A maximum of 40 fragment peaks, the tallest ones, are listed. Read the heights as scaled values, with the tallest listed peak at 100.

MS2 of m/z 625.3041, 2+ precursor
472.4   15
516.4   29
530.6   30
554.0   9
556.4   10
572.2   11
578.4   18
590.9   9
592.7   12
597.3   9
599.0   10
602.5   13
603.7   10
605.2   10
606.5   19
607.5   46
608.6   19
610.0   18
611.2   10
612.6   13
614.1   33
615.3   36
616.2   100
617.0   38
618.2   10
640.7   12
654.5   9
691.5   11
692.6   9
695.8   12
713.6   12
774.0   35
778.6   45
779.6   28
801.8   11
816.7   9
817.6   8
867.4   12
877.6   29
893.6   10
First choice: DGSIVSLDSNSR (probable)
PTMs: none
Theoretical neutral mass: 1248.5946 Da
Error: -0.8 ppm
Explained intensity: 32%
Bond coverage: 4 of 11
Neutral mass: 1248.594 Da
Assignments: 578.4 is y5, 691.5 is y6, 778.6 is y7, 877.6 is y8, 472.4 is b5, 654.5 is b7-H2O, 616.2 is prec-H2O++, 779.6 is y7 iso1

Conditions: The sample was prepared from Selaginella moellendorffii. Experimental condition: run type: fraction series; material: green tissue; extract: native protein extract, size exclusion chromatography; fraction: SEC fraction 04. Proteins were proteolysed with trypsin. Instrument: Orbitrap Fusion Lumos. Fragment tolerance: 0.5 m/z.